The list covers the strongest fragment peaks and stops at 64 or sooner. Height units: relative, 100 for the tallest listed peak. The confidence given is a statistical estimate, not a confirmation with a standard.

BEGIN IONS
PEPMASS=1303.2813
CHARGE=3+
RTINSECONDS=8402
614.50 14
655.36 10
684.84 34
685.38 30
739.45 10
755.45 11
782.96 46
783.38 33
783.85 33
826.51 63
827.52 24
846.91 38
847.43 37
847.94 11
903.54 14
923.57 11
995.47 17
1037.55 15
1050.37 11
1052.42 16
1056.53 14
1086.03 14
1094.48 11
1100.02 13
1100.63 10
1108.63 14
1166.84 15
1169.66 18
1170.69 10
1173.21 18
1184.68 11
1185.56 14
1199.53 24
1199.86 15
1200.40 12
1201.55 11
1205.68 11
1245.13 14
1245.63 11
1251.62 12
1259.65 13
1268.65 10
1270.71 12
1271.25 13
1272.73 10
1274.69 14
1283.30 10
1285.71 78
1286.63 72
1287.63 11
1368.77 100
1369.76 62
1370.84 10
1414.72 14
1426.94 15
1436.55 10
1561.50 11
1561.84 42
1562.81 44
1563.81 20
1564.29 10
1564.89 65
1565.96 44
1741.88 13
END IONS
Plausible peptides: {"[iTRAQ8plex]-SIDDTSNFDDFPESDILQPVPNTTEPDYK[iTRAQ8plex]": 0.90}
Chemical formula: C158[13C]14H259N39[15N]2O62
Calculated mass: 3906.8785 Da
Precursor error: -14.4 ppm
Explained intensity: 50%
Cleavages seen: 13 of 28
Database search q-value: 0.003
Source protein: non-specific serine/threonine protein kinase (Stk38l, A0ABK0LVI7)
Location: 413-441
Organism: Rattus norvegicus
Observed mass: 3906.822 Da
Peak labels: 614.50: y(2) +YK[iTRAQ8plex]; 826.51: y(4) +PD; 1056.53: y(6) +TE; 1368.77: y(9) +PNT; 684.84: y(9)++; 1564.89: y(11) +PV; 782.96: y(11)++; 846.91: y(12)++ +Q; 903.54: y(13)++ +L; 1436.55: y(22)++; 923.57: b(6); 1037.55: b(7) +N; 1184.68: b(8) +F; 1414.72: b(10) +DD; 1561.84: b(11) +F; 995.47: b(15)++; 1108.63: b(17)++ +IL; 1270.71: b(20)++ +QPV; 1426.94: b(23)++ +PNT; 827.52: y(4) M+1; 1369.76: y(9) M+1; 1562.81: b(11) M+1; 1565.96: y(11) M+1

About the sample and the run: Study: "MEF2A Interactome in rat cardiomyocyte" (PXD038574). Taxonomy: Rattus norvegicus. Sample conditions: strain: Sprague Dawley; material: primary neonatal cardiomyocytes; treatment: anti-Flag immunoprecipitation; medium: DMEM/F12 with 10% fetal bovine serum; mixed conditions: 3 Flag-MEF2A transfected and 3 non-transfected control IPs. Proteins were subjected to digestion with trypsin. MS/MS on Orbitrap Fusion, fragmentation by CID. Fragments were measured at unit resolution, so match them within 0.5 m/z.